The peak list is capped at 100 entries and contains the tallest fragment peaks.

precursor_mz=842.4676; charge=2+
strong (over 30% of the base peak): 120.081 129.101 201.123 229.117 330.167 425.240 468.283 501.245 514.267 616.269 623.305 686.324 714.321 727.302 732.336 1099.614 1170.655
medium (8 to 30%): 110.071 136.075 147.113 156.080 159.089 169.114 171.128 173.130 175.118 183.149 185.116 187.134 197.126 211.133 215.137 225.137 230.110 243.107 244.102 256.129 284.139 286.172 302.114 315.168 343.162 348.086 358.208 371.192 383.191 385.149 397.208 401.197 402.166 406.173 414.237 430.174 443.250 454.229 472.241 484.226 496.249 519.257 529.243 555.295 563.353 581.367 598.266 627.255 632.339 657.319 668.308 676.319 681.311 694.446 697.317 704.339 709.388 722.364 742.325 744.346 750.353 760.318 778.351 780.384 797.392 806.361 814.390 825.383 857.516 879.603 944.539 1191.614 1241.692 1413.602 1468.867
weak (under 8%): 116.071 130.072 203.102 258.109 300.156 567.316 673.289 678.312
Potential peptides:
#1 DITLAAPGTVLILYSH: secure
Modifications: none
Molecular formula: C78H126N18O23
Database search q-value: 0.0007
Order not shown by the fragments: D1-I2, P7-L11
Annotation:
* 110.071 = immonium H
* 136.075 = immonium Y
* 156.080 = y1
* 201.123 = a2
* 229.117 = b2
* 243.107 = y2
* 256.129 = internal PGT
* 330.167 = b3
* 406.173 = y3
* 425.240 = b4-H2O
* 443.250 = b4
* 468.283 = internal PGTVL
* 501.245 = y4-H2O
* 519.257 = y4
* 567.316 = b6-H2O
* 581.367 = internal PGTVLI
* 632.339 = y5
* 1099.614 = y10
* 1170.655 = y11
* 1241.692 = y12

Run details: Proteins were proteolysed with trypsin.